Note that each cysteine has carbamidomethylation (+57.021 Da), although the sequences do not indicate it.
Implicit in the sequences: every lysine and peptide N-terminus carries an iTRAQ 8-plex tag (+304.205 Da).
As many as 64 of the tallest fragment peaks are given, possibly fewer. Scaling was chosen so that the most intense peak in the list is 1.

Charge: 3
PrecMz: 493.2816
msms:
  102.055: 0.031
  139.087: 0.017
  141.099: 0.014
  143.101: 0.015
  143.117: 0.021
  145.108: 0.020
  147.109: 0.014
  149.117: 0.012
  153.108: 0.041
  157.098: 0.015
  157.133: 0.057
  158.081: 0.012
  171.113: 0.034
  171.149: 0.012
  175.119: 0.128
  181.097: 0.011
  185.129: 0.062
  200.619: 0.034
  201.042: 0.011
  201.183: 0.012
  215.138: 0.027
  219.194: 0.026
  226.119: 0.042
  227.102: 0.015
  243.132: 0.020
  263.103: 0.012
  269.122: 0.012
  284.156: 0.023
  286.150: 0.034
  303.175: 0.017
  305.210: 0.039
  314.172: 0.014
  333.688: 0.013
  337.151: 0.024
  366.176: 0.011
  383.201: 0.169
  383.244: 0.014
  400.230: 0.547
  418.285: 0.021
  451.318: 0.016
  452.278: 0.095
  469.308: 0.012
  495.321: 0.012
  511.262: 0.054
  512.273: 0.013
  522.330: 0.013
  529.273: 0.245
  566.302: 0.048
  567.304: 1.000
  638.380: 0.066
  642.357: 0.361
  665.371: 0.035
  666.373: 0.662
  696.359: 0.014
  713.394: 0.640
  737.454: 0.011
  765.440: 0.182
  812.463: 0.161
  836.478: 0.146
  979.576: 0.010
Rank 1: FN[Deamidated]VVALEPQR
Confidence: very strong
Could also be: n/a
Molecular formula: C60[13C]7H108N17[15N]O19
Bonds covered: 9 of 9
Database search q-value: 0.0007
From protein: Small ribosomal subunit protein uS17 N-terminal domain-containing protein (PHATRDRAFT_28562, B7G2U6)
Measured neutral mass: 1476.823 Da
Order taken from the database: none
Interpreted peaks: 567.304 -> b2, 666.373 -> b3, 713.394 -> y6, 400.230 -> y3, 642.357 -> y5, 529.273 -> y4, 765.440 -> b4, 383.201 -> y3-NH3, 812.463 -> y7, 836.478 -> b5, 175.119 -> y1, 452.278 -> b1, 638.380 -> a3, 185.129 -> internal AL, 157.133 -> internal AL-CO, 511.262 -> y4-H2O, 226.119 -> internal PQ, 305.210 -> cleaved tag, 171.113 -> internal VA, 200.619 -> y3^2+, 286.150 -> y2-NH3, 102.055 -> imm(E), 215.138 -> internal LE-CO, 143.117 -> internal VA-CO, 243.132 -> internal LE, 303.175 -> y2, 227.102 -> internal EP, 696.359 -> y6-NH3, 314.172 -> internal N[Deamidated]VV, 737.454 -> a4

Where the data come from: Sample from Phaeodactylum tricornutum. The sample: material: cells. Protein digestion was performed with trypsin. Source instrument: LTQ Orbitrap Velos.